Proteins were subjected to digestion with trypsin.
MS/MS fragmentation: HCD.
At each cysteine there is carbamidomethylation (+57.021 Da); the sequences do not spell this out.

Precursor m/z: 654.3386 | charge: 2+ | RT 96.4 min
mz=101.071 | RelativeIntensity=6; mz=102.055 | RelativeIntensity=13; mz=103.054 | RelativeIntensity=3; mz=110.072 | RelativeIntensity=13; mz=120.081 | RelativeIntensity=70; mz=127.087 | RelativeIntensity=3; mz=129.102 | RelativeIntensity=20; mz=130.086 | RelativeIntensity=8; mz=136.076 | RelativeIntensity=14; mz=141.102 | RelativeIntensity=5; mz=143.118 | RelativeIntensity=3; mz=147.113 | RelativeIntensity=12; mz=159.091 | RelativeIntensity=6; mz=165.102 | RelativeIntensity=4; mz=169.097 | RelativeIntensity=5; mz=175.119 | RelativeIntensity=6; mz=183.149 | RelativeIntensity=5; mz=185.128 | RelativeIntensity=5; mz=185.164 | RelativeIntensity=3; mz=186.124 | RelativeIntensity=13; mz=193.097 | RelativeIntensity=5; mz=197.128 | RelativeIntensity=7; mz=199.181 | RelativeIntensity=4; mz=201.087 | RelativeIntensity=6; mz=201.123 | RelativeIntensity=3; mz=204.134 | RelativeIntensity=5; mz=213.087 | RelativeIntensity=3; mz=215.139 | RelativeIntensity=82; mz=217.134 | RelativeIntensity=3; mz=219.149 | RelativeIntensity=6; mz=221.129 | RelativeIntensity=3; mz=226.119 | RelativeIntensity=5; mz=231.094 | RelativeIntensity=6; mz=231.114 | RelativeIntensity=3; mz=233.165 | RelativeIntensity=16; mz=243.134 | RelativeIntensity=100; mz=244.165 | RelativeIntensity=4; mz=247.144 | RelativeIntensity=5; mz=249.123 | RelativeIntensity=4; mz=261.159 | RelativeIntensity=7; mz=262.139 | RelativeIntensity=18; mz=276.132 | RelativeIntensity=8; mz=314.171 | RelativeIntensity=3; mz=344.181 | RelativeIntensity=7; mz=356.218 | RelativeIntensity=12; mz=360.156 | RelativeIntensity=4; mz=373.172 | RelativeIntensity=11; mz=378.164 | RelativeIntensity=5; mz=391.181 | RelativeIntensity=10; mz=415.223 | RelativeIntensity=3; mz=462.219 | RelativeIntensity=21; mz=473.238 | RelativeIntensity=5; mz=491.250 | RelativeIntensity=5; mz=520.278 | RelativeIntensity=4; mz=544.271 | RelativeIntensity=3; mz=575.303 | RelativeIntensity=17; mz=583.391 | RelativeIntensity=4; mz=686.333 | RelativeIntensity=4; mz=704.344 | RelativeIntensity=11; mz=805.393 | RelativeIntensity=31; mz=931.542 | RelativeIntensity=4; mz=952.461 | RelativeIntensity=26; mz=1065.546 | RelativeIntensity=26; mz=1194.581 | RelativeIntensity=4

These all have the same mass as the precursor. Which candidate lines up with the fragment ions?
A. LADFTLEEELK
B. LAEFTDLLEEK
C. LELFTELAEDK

C. b and y ions matched to peaks: 3 for A, 4 for B and 12 for C.

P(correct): 99%
Explained peaks: imm. E 102.055, imm. F 120.081, y1-18 129.102, y1-17 130.086, y1 147.113, internal LA 185.128, internal AE 201.087, a2 215.139, internal FT-28 221.129, internal FT-18 231.114, internal LF-28 233.165, b2 243.134, internal FT 249.123, internal LF 261.159, y2 262.139, internal ELA 314.171, internal TEL 344.181, b3 356.218, internal FTE-18 360.156, y3-18 373.172, internal FTE 378.164, y3 391.181, y4 462.219, internal ELFT 491.250, y5 575.303, y6-18 686.333, y6 704.344, y7 805.393, y8 952.461, y9 1065.546, y10 1194.581